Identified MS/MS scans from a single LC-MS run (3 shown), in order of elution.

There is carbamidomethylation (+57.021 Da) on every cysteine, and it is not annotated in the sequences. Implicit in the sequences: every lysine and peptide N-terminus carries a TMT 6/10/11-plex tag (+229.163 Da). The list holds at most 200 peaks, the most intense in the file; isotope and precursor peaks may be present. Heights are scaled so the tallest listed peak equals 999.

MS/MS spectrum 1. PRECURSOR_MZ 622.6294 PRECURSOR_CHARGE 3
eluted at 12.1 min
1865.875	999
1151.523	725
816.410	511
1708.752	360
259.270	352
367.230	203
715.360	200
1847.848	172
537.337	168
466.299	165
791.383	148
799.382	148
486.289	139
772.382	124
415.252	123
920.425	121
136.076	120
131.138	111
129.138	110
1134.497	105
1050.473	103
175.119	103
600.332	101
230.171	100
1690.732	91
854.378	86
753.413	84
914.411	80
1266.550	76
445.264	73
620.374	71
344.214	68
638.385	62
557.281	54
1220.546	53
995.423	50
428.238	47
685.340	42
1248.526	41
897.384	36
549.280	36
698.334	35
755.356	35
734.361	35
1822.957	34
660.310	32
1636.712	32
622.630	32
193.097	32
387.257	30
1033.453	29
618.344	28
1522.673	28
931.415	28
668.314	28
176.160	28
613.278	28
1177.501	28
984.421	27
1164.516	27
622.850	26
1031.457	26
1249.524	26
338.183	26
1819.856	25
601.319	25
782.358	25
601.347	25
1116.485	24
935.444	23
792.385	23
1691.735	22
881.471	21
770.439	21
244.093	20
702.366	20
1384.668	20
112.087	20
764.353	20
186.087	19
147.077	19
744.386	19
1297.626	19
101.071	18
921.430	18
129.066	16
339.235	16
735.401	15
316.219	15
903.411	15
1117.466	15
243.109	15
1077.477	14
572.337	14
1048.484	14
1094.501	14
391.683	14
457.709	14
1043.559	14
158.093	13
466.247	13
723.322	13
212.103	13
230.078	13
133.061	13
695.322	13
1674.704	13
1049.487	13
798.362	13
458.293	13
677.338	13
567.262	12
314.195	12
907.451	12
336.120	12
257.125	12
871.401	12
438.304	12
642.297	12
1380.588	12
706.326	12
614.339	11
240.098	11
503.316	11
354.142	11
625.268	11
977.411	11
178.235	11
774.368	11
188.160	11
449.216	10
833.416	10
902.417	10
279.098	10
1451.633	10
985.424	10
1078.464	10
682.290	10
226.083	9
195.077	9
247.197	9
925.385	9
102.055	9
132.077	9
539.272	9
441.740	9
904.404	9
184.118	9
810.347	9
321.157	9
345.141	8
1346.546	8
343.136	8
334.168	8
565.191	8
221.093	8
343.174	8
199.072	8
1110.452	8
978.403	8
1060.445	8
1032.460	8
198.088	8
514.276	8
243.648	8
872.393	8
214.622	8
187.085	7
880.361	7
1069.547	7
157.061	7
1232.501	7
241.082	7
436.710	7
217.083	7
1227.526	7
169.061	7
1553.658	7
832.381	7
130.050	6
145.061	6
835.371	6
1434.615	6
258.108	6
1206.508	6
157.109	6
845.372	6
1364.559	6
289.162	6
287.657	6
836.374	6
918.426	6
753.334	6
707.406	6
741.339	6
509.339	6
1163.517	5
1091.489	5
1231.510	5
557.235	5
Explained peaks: 101.071 -> immonium Q | 102.055 -> immonium E | 112.087 -> immonium R-NH3 | 129.138 -> reporter | 131.138 -> reporter | 136.076 -> immonium Y | 157.109 -> y1-H2O | 158.093 -> y1-NH3 | 175.119 -> y1 | 186.087 -> internal-AN | 193.097 -> internal-GY-CO | 214.622 -> y3-NH3++ | 221.093 -> internal-GY | 226.083 -> internal-EN-H2O | 230.078 -> internal-NN(deam) | 230.171 -> intact tag | 240.098 -> internal-QE-H2O | 243.109 -> internal-NQ | 244.093 -> internal-EN | 257.125 -> internal-AAN | 258.108 -> internal-QE | 279.098 -> internal-YD | 287.657 -> y4++ | 314.195 -> y2-NH3 | 316.219 -> a1 | 336.120 -> internal-N(deam)GY | 343.174 -> y5-NH3++ | 344.214 -> b1 | 387.257 -> a2 | 415.252 -> b2 | 428.238 -> y3-NH3 | 445.264 -> y3 | 457.709 -> y7-NH3++ | 458.293 -> a3 | 486.289 -> b3 | 557.281 -> y4-NH3 | 567.262 -> y9-H2O++ | 572.337 -> a4 | 600.332 -> b4 | 622.630 -> precursor+++ | 625.268 -> y10-NH3++ | 682.290 -> y11-NH3++ | 685.340 -> y5-NH3 | 698.334 -> b5-NH3 | 702.366 -> y5 | 715.360 -> b5 | 744.386 -> a6 | 755.356 -> b6-NH3 | 772.382 -> b6 | 799.382 -> y6-NH3 | 816.410 -> y6 | 907.451 -> a7 | 914.411 -> y7-NH3 | 918.426 -> b7-NH3 | 935.444 -> b7 | 1033.453 -> b8-NH3 | 1050.473 -> b8 | 1077.477 -> y8-NH3 | 1094.501 -> y8 | 1134.497 -> y9-NH3 | 1151.523 -> y9 | 1164.516 -> b9 | 1266.550 -> y10 | 1380.588 -> y11 | 1434.615 -> y12-NH3 | 1451.633 -> y12 | 1522.673 -> y13 | 1865.875 -> precursor
Proposed sequence: NAANN(deam)GYDNQENRR, near certain
Protein: Sporulation cortex protein CoxA (coxA, P94446) | Order taken from the database: N12-R13

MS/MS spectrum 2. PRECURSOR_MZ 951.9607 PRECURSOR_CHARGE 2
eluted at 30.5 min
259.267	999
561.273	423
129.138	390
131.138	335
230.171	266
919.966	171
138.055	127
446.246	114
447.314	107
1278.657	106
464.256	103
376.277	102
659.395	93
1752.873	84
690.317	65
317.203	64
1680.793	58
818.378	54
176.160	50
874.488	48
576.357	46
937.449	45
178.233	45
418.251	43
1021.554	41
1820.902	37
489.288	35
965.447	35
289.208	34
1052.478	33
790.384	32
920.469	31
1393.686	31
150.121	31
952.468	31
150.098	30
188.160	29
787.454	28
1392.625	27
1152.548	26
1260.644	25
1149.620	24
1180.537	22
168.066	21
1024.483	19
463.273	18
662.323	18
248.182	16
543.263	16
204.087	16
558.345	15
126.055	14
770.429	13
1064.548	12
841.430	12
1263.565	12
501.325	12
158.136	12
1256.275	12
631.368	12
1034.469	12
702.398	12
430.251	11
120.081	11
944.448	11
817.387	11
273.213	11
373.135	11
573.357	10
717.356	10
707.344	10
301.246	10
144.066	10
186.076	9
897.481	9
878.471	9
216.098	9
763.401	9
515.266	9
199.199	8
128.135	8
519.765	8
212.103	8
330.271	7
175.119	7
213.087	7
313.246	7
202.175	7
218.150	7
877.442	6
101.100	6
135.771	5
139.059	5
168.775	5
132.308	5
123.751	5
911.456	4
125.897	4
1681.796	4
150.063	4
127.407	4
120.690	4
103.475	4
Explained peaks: 120.081 -> immonium F | 128.135 -> reporter | 129.138 -> reporter | 131.138 -> reporter | 230.171 -> intact tag | 289.208 -> a1 | 317.203 -> b1 | 373.135 -> internal-N(deam)EQ | 376.277 -> y1 | 418.251 -> a2 | 446.246 -> b2 | 447.314 -> y2 | 543.263 -> b3-H2O | 558.345 -> y3-H2O | 561.273 -> b3 | 576.357 -> y3 | 659.395 -> y4-CH4SO | 662.323 -> a4 | 690.317 -> b4 | 787.454 -> y5-CH4SO | 790.384 -> a5 | 818.378 -> b5 | 874.488 -> y6-CH4SO | 919.966 -> precursor-CH4SO++ | 920.469 -> precursor-CH4SO++ M+1 | 937.449 -> a6 | 965.447 -> b6 | 1021.554 -> y7-CH4SO | 1024.483 -> a7 | 1034.469 -> b7-H2O | 1052.478 -> b7 | 1149.620 -> y8-CH4SO | 1152.548 -> a8 | 1180.537 -> b8 | 1263.565 -> b9-CH4SO | 1278.657 -> y9-CH4SO | 1392.625 -> b10-CH4SO | 1393.686 -> y10-CH4SO
Proposed sequence: SEN(deam)EQFSQM(ox)EAK, near certain
Protein: Uncharacterized protein YutG (yutG, O32124) | Order taken from the database: none

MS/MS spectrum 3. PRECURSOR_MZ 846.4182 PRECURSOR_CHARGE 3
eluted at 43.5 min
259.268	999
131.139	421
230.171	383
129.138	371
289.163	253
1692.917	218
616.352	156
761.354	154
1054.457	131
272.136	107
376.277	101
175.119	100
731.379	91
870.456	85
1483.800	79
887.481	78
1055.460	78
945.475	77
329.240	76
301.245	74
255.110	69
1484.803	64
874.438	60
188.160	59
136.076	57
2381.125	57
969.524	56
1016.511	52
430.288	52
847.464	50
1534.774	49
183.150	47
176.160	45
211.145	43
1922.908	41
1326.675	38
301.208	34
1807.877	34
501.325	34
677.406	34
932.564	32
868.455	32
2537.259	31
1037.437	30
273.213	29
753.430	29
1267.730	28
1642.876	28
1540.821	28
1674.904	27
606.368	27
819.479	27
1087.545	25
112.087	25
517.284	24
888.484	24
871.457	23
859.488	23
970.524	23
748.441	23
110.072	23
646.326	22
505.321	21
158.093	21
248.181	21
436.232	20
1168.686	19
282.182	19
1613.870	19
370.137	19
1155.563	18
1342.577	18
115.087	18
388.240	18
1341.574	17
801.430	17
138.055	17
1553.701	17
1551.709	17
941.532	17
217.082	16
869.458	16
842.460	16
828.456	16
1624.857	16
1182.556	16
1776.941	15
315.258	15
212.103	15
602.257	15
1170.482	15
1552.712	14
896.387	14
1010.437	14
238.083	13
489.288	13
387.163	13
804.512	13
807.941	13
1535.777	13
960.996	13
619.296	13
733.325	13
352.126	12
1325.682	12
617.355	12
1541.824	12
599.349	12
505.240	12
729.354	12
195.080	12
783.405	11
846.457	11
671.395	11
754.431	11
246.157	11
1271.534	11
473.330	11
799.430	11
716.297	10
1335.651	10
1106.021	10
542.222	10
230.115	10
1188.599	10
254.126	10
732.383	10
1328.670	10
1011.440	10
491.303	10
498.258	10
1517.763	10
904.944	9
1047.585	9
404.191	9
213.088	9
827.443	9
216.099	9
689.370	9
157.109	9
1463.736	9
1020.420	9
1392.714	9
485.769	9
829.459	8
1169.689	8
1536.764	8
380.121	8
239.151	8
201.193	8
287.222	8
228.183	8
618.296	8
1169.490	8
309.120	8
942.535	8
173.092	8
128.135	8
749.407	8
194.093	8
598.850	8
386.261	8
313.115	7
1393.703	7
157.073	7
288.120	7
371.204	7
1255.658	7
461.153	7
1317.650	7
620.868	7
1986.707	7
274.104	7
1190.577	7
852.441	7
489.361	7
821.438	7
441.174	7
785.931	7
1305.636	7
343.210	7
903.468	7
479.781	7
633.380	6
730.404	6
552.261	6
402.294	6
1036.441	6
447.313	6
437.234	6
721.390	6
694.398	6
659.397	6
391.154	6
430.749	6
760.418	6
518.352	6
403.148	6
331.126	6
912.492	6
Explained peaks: 112.087 -> immonium R-NH3 | 128.135 -> reporter | 129.138 -> reporter | 131.139 -> reporter | 136.076 -> immonium Y | 157.109 -> y1-H2O | 158.093 -> y1-NH3 | 175.119 -> y1 | 230.171 -> intact tag | 272.136 -> y2-NH3 | 274.104 -> internal-TDG | 282.182 -> internal-PLA | 288.120 -> internal-TAD | 289.163 -> y2 | 301.245 -> a1 | 313.115 -> internal-NTN(deam)-H2O | 329.240 -> b1 | 331.126 -> internal-NTN(deam) | 371.204 -> internal-DRV | 387.163 -> y3-NH3 | 402.294 -> a2 | 403.148 -> internal-TADD | 404.191 -> y3 | 430.288 -> b2 | 473.330 -> a3 | 498.258 -> internal-PLATD | 501.325 -> b3 | 505.240 -> y4 | 598.850 -> b9++ | 602.257 -> y5-NH3 | 616.352 -> b4 | 617.355 -> b4 M+1 | 716.297 -> y6-NH3 | 731.379 -> b5 | 732.383 -> b5 M+1 | 733.325 -> y6 | 821.438 -> b14++ | 859.488 -> a6 | 870.456 -> b6-NH3 | 871.457 -> b6-NH3 M+1 | 887.481 -> b6 | 888.484 -> b6 M+1 | 896.387 -> y7 | 969.524 -> b7-NH3 | 970.524 -> b7-NH3 M+1 | 1036.441 -> y9-H2O | 1037.437 -> y9-NH3 | 1054.457 -> y9 | 1055.460 -> y9 M+1 | 1169.490 -> y10 | 1267.730 -> b10 | 1341.574 -> y12 | 1342.577 -> y12 M+1 | 1483.800 -> b12 | 1484.803 -> b12 M+1 | 1540.821 -> b13 | 1541.824 -> b13 M+1 | 1551.709 -> y14 | 1552.712 -> y14 M+1 | 1624.857 -> b14-NH3 | 2537.259 -> precursor
Proposed sequence: VTADDRVPLATDGTYNNTN(deam)NR, near certain
Protein: Sporulation cortex protein CoxA (coxA, P94446) | Order taken from the database: P8-L9

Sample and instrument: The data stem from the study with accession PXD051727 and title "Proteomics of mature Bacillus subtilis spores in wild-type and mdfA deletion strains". Organism of origin: Bacillus subtilis PY79. The enzyme used for digestion was trypsin. Instrument = Orbitrap Fusion.